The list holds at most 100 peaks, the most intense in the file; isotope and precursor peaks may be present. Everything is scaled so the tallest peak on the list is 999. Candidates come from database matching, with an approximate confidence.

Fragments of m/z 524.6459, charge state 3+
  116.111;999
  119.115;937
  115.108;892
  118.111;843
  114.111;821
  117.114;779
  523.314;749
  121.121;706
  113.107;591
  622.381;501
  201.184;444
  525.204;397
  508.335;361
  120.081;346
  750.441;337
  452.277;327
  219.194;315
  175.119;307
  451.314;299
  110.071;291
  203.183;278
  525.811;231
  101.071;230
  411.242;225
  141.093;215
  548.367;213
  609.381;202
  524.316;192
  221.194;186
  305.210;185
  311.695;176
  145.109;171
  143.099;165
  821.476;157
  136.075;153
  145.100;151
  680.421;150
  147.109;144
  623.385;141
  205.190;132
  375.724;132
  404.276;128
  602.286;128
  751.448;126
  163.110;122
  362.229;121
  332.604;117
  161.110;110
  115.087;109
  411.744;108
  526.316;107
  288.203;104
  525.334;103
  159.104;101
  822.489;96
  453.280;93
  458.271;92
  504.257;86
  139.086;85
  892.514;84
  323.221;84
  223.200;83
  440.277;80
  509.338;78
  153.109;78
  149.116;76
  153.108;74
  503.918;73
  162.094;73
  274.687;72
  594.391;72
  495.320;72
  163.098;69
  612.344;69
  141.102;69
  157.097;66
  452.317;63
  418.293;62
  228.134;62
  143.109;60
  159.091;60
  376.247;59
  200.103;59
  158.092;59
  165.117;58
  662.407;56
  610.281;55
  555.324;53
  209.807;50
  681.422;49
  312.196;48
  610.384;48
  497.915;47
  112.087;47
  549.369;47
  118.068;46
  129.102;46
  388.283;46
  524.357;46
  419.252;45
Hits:
- (itraq8)-FAVQAAATGK(itraq8) [90%]
Modifications: an iTRAQ 8-plex tag on the N-terminus and an iTRAQ 8-plex tag on K10
Chemical formula: C57[13C]14H118N18[15N]2O19
Theoretical neutral mass: 1570.9293 Da
Matched intensity: 53%
Bonds covered: 8 of 9
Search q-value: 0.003
Precursor neutral mass: 1570.916 Da
Termini: one end was not made by the enzyme
Residues whose order the peaks leave open: A2-V3
Peak assignments: 101.071 imm(Q), 113.107 tag reporter, 114.111 tag reporter, 115.108 tag reporter, 116.111 tag reporter, 117.114 tag reporter, 118.111 tag reporter, 119.115 tag reporter, 121.121 tag reporter, 305.210 tag ion, 451.314 y1, 452.277 b1, 452.317 y1 isotope, 453.280 b1 isotope, 495.320 a2, 508.335 y2, 509.338 y2 isotope, 594.391 a3, 609.381 y3, 610.384 y3 isotope, 622.381 b3, 623.385 b3 isotope, 662.407 y4-H2O, 680.421 y4, 681.422 y4 isotope, 750.441 b4, 751.448 b4 isotope, 821.476 b5, 822.489 y6, 892.514 b6

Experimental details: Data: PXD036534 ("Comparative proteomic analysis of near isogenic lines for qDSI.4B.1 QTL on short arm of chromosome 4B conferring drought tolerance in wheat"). This sample is of Triticum aestivum origin. Proteins were subjected to digestion with trypsin. Instrument of acquisition: Q Exactive HF.